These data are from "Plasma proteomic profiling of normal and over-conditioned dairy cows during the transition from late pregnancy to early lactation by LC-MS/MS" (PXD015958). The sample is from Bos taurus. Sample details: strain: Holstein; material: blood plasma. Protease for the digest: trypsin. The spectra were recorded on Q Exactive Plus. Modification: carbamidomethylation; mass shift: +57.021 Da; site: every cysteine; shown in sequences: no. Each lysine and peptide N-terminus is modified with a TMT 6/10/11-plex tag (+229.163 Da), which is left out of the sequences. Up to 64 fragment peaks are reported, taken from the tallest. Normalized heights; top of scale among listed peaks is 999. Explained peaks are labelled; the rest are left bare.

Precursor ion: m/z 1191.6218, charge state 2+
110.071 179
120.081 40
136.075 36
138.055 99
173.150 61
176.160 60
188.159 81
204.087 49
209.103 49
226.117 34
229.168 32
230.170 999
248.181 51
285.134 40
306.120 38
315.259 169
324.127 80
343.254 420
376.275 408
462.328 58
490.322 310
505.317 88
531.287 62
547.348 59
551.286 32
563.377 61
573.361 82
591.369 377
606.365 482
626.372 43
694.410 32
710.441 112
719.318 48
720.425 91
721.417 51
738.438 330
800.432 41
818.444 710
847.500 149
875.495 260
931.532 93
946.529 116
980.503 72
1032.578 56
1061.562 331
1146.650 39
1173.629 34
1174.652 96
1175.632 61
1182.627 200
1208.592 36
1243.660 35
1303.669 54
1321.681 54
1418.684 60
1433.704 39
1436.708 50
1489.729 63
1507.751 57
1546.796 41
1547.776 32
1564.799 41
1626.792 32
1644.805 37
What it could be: unknown
Measured neutral mass: 2381.229 Da